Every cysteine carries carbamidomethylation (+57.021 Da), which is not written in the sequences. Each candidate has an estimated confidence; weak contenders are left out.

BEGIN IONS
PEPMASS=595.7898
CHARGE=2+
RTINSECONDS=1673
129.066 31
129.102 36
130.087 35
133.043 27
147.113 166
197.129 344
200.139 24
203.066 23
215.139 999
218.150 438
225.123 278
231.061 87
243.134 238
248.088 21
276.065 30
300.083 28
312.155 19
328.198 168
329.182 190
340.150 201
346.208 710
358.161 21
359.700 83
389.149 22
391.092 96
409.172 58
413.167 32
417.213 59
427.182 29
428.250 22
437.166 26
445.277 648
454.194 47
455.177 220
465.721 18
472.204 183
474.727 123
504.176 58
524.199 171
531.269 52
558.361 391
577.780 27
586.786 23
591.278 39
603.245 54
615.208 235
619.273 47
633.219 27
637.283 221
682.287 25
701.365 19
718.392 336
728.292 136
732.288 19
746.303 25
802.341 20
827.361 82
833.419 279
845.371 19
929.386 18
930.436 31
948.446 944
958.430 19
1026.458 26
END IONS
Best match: EIDDCLVQAK - secure, 99%
Theoretical neutral mass: 1189.5649 Da | Precursor mass error: +0.1 ppm | Matched intensity: 84% | Precursor neutral mass: 1189.565 Da | Residues the ladder does not order: none
Matched peaks:
- y1-H2O, 129.102
- y1-NH3, 130.087
- immonium C(cam), 133.043
- y1, 147.113
- y2-H2O, 200.139
- int(DD-CO), 203.066
- a2, 215.139
- y2, 218.150
- b2-H2O, 225.123
- int(DD), 231.061
- b2, 243.134
- int(DC), 276.065
- y3-H2O, 328.198
- y3-NH3, 329.182
- b3-H2O, 340.150
- y3, 346.208
- b3, 358.161
- y6^2+, 359.700
- int(DCL), 389.149
- int(DDC), 391.092
- y7^2+, 417.213
- y4-NH3, 428.250
- y4, 445.277
- b4-H2O, 455.177
- y8-H2O^2+, 465.721
- y8^2+, 474.727
- int(IDDC), 504.176
- y9^2+, 531.269
- y5, 558.361
- precursor-H2O^2+, 586.786
- b5-H2O, 615.208
- b5, 633.219
- y6-NH3, 701.365
- y6, 718.392
- b6-H2O, 728.292
- b6, 746.303
- b7-H2O, 827.361
- y7, 833.419
- b7, 845.371
- y8-H2O, 930.436
- y8, 948.446
- b9-H2O, 1026.458

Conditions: Conditions of this sample: run type: standard. The fragments were produced by HCD. The sample consists of synthetic peptides.